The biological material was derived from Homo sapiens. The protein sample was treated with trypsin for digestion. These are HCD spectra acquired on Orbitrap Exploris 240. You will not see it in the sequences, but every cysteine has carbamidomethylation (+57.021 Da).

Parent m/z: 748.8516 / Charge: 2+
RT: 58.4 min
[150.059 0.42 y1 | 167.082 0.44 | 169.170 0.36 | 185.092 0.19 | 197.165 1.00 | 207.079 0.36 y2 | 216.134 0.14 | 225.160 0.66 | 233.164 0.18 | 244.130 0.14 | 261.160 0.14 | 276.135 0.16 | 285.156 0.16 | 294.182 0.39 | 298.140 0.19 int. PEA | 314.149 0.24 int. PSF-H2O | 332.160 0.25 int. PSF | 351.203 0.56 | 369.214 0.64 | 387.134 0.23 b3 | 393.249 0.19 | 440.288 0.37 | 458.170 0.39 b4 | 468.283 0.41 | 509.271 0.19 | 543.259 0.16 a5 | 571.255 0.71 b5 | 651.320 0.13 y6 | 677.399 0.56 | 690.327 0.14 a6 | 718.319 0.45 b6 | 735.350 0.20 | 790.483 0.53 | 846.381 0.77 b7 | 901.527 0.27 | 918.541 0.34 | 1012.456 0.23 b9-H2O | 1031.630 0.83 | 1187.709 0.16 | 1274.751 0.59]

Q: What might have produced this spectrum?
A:
#1 CPEALFQPSFLGM (prob. 0.99)

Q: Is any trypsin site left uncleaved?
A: No missed cleavages.

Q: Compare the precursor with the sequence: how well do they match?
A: A theoretical m/z of 748.8493 puts the error at +3.1 ppm.

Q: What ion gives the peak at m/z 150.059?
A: The ion at m/z 150.059 is y1, corresponding to the last residue (M), charge 1+.

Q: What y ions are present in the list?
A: y1, y2 and y6.